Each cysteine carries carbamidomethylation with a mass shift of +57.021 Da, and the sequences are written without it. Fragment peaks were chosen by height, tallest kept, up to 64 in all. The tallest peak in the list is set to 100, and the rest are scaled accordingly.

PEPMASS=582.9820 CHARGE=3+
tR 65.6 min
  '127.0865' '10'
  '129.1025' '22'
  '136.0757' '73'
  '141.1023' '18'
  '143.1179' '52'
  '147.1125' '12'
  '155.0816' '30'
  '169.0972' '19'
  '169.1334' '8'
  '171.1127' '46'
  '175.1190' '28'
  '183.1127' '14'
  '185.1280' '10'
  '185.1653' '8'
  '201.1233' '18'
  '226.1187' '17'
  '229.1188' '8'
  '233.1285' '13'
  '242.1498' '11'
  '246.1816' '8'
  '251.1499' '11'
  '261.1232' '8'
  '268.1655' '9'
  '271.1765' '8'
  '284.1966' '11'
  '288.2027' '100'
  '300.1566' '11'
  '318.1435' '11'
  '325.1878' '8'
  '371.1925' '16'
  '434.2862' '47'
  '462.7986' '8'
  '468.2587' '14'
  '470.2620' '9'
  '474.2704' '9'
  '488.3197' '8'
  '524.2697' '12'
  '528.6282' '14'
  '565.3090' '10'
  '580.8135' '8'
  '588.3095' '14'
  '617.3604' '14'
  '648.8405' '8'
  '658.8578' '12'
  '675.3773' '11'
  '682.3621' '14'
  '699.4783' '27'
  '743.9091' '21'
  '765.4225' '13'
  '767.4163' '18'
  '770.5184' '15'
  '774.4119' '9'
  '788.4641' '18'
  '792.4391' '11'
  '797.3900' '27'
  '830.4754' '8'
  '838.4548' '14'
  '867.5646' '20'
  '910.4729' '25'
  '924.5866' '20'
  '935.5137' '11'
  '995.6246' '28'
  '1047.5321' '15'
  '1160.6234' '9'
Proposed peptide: YPGLGVLHLDAHADLR
Probability: 99%
Mods: none | Theoretical neutral mass: 1745.9213 Da | Explained intensity: 39% | Cleavages seen: 12 of 15 | Taxon: Myxococcus xanthus | Precursor neutral mass: 1745.924 Da | Stretches of unproven order: G5-V6, A11-H12, A13-D14
Peak identities: imm. Y at 136.0757 | y1 at 175.1190 | a2 at 233.1285 | b2 at 261.1232 | internal PGL at 268.1655 | y2-NH3 at 271.1765 | y2 at 288.2027 | internal LDA at 300.1566 | b3 at 318.1435 | internal PGLG at 325.1878 | y4 at 474.2704 | y9²⁺ at 524.2697 | y15³⁺ at 528.6282 | y10²⁺ at 580.8135 | y12²⁺ at 658.8578 | y6 at 682.3621 | y14²⁺ at 743.9091 | y15²⁺ at 792.4391 | y7 at 797.3900 | y8 at 910.4729 | y9 at 1047.5321 | y10 at 1160.6234

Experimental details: Origin (species): Myxococcus xanthus DK 1622. Recorded for this sample: strain: DK1622 derivative. The peptides result from digestion with trypsin. These spectra were measured on Q Exactive.